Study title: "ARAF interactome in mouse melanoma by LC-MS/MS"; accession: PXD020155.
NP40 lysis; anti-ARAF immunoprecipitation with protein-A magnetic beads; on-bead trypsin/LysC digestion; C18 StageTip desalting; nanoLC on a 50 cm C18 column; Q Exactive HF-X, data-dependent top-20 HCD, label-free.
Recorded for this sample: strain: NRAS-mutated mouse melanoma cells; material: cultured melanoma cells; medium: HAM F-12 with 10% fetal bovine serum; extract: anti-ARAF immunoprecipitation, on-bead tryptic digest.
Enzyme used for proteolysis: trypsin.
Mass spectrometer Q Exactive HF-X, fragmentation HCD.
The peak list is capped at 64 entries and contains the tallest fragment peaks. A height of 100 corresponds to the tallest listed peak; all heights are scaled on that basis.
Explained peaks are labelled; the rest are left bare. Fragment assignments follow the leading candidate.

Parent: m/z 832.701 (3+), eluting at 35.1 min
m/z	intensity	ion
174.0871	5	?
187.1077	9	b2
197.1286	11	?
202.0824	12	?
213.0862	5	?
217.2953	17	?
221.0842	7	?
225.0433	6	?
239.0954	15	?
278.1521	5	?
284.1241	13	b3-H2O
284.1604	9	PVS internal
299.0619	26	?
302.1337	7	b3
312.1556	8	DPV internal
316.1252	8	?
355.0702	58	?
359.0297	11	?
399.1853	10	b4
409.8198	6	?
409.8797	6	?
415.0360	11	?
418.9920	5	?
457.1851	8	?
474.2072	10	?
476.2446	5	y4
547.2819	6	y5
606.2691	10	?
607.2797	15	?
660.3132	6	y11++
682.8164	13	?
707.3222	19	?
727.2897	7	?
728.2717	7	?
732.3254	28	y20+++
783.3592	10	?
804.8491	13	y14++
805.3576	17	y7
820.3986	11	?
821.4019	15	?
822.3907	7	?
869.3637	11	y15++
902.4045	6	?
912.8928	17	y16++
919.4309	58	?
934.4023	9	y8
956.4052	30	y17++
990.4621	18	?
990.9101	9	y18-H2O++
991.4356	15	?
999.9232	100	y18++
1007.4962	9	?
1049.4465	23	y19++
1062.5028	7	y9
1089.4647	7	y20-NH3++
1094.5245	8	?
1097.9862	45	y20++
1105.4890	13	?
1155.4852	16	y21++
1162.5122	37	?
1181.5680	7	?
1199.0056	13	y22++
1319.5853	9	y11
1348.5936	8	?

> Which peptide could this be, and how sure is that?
{"VSDPVSSSESSDQEKEEEAATER": 0.99}
Another precursor seems to contribute: NSGGWGDAPSQSNQMK, charge 2, m/z 832.36; its peaks: 202.0824 [b2]; 278.1521 [y2]; 316.1252 [b4]; 919.4309 [y8]; 990.4621 [y9]; 1105.4890 [y10]; 1162.5122 [y11]; 1348.5936 [y12]